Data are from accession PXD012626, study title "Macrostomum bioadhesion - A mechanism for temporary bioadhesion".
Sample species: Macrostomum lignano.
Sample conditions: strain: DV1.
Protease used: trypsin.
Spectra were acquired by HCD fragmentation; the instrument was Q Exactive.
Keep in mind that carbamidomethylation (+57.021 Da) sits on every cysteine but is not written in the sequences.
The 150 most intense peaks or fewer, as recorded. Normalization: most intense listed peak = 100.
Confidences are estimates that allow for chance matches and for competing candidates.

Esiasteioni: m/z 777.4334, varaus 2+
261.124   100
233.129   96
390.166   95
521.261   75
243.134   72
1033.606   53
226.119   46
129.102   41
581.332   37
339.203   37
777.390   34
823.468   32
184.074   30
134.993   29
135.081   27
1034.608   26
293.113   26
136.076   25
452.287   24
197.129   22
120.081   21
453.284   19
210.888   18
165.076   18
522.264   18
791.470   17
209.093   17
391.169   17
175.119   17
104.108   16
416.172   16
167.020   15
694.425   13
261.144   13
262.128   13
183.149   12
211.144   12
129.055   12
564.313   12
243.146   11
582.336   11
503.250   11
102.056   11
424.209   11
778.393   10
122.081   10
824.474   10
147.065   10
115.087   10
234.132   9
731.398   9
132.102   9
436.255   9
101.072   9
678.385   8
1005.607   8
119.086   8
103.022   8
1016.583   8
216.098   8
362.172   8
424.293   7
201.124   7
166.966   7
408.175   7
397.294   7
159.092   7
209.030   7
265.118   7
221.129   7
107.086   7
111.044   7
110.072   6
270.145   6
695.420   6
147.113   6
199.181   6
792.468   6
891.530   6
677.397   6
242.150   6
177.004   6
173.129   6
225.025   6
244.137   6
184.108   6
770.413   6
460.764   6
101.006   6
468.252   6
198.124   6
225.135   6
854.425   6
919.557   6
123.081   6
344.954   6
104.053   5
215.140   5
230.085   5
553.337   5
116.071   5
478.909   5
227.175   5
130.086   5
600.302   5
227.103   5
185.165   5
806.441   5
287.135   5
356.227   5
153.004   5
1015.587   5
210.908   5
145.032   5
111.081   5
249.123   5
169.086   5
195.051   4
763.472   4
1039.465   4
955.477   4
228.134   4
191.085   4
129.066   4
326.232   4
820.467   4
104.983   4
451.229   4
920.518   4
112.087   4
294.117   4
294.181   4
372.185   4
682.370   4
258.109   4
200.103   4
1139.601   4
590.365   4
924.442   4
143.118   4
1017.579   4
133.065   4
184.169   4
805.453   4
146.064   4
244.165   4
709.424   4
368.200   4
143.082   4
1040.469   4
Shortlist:
1. NKPQLLEPLPYEL (high, 99%)
Mods: none
Chemical formula: C73H116N16O21
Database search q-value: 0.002
Measured neutral mass: 1552.852 Da
Termini: one end was not made by the enzyme
Interpreted peaks:
132.102 → y1
261.144 → y2
424.209 → y3
521.261 → y4
731.398 → y6
243.146 → b2
468.252 → b4
694.425 → b6
823.468 → b7
920.518 → b8
460.764 → b8^2
1033.606 → b9
243.134 → y2-H2O
503.250 → y4-H2O
225.135 → b2-H2O
226.119 → b2-NH3
451.229 → b4-NH3
564.313 → b5-NH3
677.397 → b6-NH3
339.203 → b6-NH3^2
805.453 → b7-H2O
806.441 → b7-NH3
1015.587 → b9-H2O
1016.583 → b9-NH3
1005.607 → a9
390.166 → internal PYE
452.287 → internal PQLL
581.332 → internal PQLLE
600.302 → internal PLPYE
678.385 → internal PQLLEP
101.072 → imm(Q)
102.056 → imm(E)
136.076 → imm(Y)
244.137 → y2-H2O 13C
391.169 → internal PYE 13C
522.264 → y4 13C
582.336 → internal PQLLE 13C
824.474 → b7 13C
1017.579 → b9-NH3 13C
1034.608 → b9 13C